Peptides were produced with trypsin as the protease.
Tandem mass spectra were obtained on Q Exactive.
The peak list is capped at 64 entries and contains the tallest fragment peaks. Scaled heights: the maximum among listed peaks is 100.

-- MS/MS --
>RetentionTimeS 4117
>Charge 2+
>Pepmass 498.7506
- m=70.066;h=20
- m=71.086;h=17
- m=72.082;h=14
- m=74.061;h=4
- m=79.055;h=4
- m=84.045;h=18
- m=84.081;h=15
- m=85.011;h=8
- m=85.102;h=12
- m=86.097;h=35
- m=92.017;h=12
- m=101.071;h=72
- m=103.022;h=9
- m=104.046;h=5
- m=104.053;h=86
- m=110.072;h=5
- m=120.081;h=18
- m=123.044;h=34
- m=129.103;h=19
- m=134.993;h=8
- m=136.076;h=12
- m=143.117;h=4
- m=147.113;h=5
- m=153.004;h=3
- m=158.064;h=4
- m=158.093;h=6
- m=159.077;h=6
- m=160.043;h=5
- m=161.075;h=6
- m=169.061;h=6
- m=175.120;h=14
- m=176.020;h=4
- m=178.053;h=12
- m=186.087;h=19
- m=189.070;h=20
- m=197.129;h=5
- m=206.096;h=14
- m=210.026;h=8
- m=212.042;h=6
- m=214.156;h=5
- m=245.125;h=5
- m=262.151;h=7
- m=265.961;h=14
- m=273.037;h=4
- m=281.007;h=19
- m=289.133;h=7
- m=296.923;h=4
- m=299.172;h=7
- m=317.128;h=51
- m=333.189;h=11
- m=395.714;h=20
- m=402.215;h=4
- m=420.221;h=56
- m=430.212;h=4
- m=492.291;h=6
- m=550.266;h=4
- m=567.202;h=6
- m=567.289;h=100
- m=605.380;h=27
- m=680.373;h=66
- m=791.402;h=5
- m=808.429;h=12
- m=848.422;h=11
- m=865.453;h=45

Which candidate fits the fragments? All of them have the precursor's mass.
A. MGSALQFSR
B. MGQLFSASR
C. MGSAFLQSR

Answer: B
Matched b and y ion counts: 5 for A, 11 for B and 5 for C.

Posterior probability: 99%
Fragment annotation: Q-NH3 immonium at 84.045, L/I immonium at 86.097, Q immonium at 101.071, M immonium at 104.053, F immonium at 120.081, y1-NH3 at 158.093, SA internal at 159.077, a2 at 161.075, y1 at 175.120, GQ internal at 186.087, b2 at 189.070, y2-NH3 at 245.125, y2 at 262.151, a3 at 289.133, GQL internal at 299.172, b3 at 317.128, y3 at 333.189, y7-H2O++ at 395.714, y4-H2O at 402.215, y4 at 420.221, b4 at 430.212, y5-NH3 at 550.266, y5 at 567.289, y6 at 680.373, y7-NH3 at 791.402, y7 at 808.429, y8-NH3 at 848.422, y8 at 865.453